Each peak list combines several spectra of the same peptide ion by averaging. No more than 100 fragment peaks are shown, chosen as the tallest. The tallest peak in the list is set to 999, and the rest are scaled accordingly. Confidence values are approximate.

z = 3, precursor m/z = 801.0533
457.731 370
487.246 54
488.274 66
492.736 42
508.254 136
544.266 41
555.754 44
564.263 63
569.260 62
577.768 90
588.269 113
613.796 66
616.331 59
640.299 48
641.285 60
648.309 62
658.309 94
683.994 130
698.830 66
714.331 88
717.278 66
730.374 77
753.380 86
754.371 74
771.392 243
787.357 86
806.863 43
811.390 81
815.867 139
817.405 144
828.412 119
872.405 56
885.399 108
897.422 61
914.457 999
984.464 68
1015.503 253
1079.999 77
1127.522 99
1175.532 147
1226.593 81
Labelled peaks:
488.274 → y(4)
616.331 → y(5)
730.374 → y(6)
817.405 → y(7)
914.457 → y(8)
457.731 → y(8)++
1015.503 → y(9)
508.254 → y(9)++
1175.532 → y(10)
588.269 → y(10)++
787.357 → y(14)++
815.867 → y(15)++
872.405 → y(16)++
1079.999 → y(20)++
487.246 → b(4)
544.266 → b(5)
658.309 → b(6)
771.392 → b(7)
828.412 → b(8)
1127.522 → b(11)
1226.593 → b(12)
897.422 → y(8)-NH3
806.863 → y(15)-H2O++
640.299 → b(6)-H2O
641.285 → b(6)-NH3
753.380 → b(7)-H2O
754.371 → b(7)-NH3
811.390 → b(8)-NH3
Sequence: ELPFGNLGPSDVC[Carbamidomethyl]TPSNQELAR, 0.99
Elemental formula: C102H161N29O36S

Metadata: Sample: Zea mays. Fragmented by CID.